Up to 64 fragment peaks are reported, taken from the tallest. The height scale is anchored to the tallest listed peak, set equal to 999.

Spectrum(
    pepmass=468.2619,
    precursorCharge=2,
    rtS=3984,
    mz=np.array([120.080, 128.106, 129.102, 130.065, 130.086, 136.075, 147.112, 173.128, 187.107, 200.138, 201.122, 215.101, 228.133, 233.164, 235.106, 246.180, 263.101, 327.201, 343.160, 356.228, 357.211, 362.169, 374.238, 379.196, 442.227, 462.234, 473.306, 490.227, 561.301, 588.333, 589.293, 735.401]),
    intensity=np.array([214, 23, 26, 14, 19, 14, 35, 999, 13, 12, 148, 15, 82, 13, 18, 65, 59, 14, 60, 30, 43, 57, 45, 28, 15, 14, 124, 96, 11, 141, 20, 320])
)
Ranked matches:
- SLFDVQVK - confident, 99%
Elemental formula: C43H70N10O13 | Precursor error: -3.3 ppm | Share of listed intensity explained: 95% | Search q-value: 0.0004 | Order not fixed by the main ion series: S1-L2
Marked peaks: 120.080 -> imm(F), 129.102 -> y1-18, 130.086 -> y1-17, 147.112 -> y1, 173.128 -> a2, 187.107 -> internal DV-28, 200.138 -> internal VQ-28, 201.122 -> b2, 215.101 -> internal DV, 228.133 -> internal VQ, 235.106 -> internal FD-28, 246.180 -> y2, 263.101 -> internal FD, 327.201 -> internal VQV, 343.160 -> internal DVQ, 356.228 -> y3-18, 357.211 -> y3-17, 362.169 -> internal FDV, 374.238 -> y3, 442.227 -> internal DVQV, 473.306 -> y4, 490.227 -> internal FDVQ, 588.333 -> y5, 735.401 -> y6

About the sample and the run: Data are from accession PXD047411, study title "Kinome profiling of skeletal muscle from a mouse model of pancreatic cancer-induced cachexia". The origin of the sample is Mus musculus. Conditions of this sample: strain: C57BL/6J; material: quadriceps muscle; extract: multiplexed kinase inhibitor bead enrichment. Enzymatic digestion was performed using trypsin. Tandem mass spectra were obtained on Q Exactive HF by means of HCD fragmentation.